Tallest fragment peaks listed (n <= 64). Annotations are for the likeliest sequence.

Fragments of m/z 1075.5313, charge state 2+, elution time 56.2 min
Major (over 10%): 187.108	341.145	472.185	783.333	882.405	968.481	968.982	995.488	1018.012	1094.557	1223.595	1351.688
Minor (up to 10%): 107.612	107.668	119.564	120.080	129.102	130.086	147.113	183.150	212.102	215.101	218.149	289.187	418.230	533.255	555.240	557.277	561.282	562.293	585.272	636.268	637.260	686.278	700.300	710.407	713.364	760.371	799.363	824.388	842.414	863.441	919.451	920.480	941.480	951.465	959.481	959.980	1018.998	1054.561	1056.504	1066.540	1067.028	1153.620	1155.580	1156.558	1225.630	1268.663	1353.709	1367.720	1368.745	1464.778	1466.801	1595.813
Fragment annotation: 147.113 = y1 | 218.149 = y2 | 289.187 = y3 | 418.230 = y4 | 533.255 = y5 | 636.268 = y6 | 783.333 = y7 | 882.405 = y8 | 995.488 = y9 | 1094.557 = y10 | 1223.595 = y11 | 1351.688 = y12 | 1464.778 = y13 | 1595.813 = y14 | 968.481 = y17++ | 1018.012 = y18++ | 215.101 = b2 | 555.240 = b5 | 686.278 = b6 | 799.363 = b7 | 1056.504 = b9 | 1155.580 = b10 | 1268.663 = b11 | 1367.720 = b12 | 129.102 = y1-H2O | 130.086 = y1-NH3 | 959.481 = y17-H2O++ | 187.108 = a2 | 1067.028 = p-NH3++ | 212.102 = internal PN | 341.145 = internal PNE | 472.185 = internal PNEM | 585.272 = internal PNEML | 713.364 = internal PNEMLK | 120.080 = F immonium | 959.980 = y17-H2O++ iso1 | 968.982 = y17++ iso1
Best candidate: DVPNEMLKEVLVFCDEAAK
Match confidence: 99%
Modifications: none | Elemental formula: C94H152N22O31S2 | Calculated mass: 2149.0435 Da | Intensity explained: 83% | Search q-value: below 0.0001 | Protein: NADH-quinone oxidoreductase subunit D (nuoD, B2ULZ0) | Taxon: Akkermansia muciniphila | Order not fixed by the main ion series: P3-E5

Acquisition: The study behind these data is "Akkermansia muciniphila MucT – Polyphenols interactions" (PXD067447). The sample originates from Akkermansia muciniphila ATCC BAA-835. The sample: strain: MucT (ATCC BAA-835); material: cells; medium: basal medium; treatment: vehicle control; time: 12 h. Cleavage enzyme: trypsin. Instrument and fragmentation method: Orbitrap Exploris 480, HCD.